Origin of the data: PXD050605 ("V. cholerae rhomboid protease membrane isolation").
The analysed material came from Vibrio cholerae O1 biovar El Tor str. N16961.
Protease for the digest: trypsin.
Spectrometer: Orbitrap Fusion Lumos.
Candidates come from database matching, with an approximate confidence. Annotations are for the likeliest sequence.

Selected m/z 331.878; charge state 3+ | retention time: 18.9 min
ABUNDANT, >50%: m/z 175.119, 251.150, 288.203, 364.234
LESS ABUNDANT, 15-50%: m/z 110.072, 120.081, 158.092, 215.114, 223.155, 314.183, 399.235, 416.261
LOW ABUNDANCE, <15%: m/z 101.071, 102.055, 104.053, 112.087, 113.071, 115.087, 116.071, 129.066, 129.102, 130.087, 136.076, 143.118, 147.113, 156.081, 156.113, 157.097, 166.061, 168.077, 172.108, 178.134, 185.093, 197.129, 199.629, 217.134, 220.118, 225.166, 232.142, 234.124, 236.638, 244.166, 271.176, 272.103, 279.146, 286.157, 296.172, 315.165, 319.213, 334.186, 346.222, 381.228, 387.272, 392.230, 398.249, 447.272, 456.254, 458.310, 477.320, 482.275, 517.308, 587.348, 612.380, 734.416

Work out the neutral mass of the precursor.
992.612 Da, found by subtracting 1.00728 from the m/z and multiplying the difference by 3.

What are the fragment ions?
175.119,y1
288.203,y2
416.261,y3
517.308,y4
251.150,b2
364.234,b3
477.320,b4
158.092,y1-NH3
271.176,y2-NH3
398.249,y3-H2O
399.235,y3-NH3
612.380,y5-H2O
346.222,b3-H2O
223.155,a2
101.071,Imm-Q
110.072,Imm-H
112.087,Imm-R-NH3

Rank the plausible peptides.
* LHILTQLR, 99%
Likely interfering peptide: MKFEAVLR, charge 3, m/z 331.86; its peaks: y3 387.272, y4 458.310, y5 587.348, y6 734.416